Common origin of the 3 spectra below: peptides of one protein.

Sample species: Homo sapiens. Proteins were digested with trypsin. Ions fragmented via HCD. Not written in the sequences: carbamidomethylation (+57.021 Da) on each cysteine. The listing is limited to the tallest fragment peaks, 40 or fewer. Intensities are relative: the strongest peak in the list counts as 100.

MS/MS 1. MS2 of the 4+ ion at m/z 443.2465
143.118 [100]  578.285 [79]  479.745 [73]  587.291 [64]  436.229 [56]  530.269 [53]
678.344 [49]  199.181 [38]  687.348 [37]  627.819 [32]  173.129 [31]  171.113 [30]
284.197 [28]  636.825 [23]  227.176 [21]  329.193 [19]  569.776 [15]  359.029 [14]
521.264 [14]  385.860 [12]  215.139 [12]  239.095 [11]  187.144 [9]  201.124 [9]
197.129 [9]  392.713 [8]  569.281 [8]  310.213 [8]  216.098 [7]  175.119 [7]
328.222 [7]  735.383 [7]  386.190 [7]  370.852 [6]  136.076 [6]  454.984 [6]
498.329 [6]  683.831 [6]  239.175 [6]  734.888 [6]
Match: GLLLTVNTSSQNGRPGR
Confidence: confident, 99%
Ions assigned:
143.118 → a2
171.113 → b2
173.129 → int TV-CO
175.119 → y1
187.144 → int LT-CO
197.129 → int LT-H2O
199.181 → int LL-CO
201.124 → int TV
215.139 → int LT
216.098 → int NT
227.176 → int LL
284.197 → b3
310.213 → int LLT-H2O
328.222 → int LLT
329.193 → y3
392.713 → y7^2
436.229 → y8^2
479.745 → y9^2
498.329 → b5
521.264 → y10-H2O^2
530.269 → y10^2
578.285 → y11-H2O^2
587.291 → y11^2
627.819 → y12-H2O^2
636.825 → y12^2
678.344 → y13-H2O^2
687.348 → y13^2
734.888 → y14-H2O^2
735.383 → y14-NH3^2

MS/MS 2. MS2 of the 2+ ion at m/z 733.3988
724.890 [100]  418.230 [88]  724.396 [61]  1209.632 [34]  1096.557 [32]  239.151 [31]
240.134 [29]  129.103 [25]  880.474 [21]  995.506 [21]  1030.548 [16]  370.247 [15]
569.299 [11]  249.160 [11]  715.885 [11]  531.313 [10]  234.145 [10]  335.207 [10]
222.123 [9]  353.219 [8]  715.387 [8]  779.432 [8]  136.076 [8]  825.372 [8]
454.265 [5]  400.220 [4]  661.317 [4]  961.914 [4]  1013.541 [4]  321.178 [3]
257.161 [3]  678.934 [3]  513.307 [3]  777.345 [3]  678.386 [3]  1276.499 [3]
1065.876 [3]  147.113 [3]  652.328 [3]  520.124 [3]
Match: QKLTDTTFLPSSK
Confidence: confident, 99%
Ions assigned:
129.103 → y1-H2O
147.113 → y1
234.145 → y2
239.151 → b2-H2O
240.134 → b2-NH3
257.161 → b2
321.178 → y3
353.219 → b3-NH3
370.247 → b3
400.220 → y4-H2O
418.230 → y4
454.265 → b4-NH3
513.307 → y5-H2O
531.313 → y5
569.299 → b5-NH3
678.386 → y6
724.396 → parent-H2O^2
724.890 → parent-NH3^2
779.432 → y7
880.474 → y8
995.506 → y9
1030.548 → b9-H2O
1096.557 → y10
1209.632 → y11

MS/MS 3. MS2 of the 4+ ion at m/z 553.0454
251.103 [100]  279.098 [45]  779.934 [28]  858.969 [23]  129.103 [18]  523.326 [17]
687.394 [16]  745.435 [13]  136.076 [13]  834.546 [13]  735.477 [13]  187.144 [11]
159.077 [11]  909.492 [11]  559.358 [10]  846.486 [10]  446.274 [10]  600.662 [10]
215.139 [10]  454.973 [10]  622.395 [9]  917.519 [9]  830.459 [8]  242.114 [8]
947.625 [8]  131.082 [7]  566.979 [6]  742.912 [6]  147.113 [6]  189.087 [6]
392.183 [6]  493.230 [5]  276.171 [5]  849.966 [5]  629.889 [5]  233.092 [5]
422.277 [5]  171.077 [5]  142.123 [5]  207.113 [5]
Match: DYLTGTGQDSSHLVLVTFKK
Confidence: confident, 99%
Ions assigned:
129.103 → y1-H2O
131.082 → int TG-CO
136.076 → imm Y
147.113 → y1
159.077 → int TG
187.144 → int LT-CO
215.139 → int LT
251.103 → a2
276.171 → int FK
279.098 → b2
392.183 → b3
422.277 → y3
493.230 → b4
523.326 → y4
622.395 → y5
687.394 → y12^2
735.477 → y6
742.912 → y13-NH3^2
779.934 → y14^2
830.459 → y15^2
834.546 → y7
849.966 → y16-H2O^2
858.969 → y16^2
909.492 → y17^2
947.625 → y8

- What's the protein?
  WD repeat and coiled-coil-containing protein (WDCP, Q9H6R7).

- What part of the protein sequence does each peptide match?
  DYLTGTGQDSSHLVLVTFKK (307-326), QKLTDTTFLPSSK (406-418), GLLLTVNTSSQNGRPGR (477-493).

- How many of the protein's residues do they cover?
  Sequence coverage: 50/721 residues, 7%.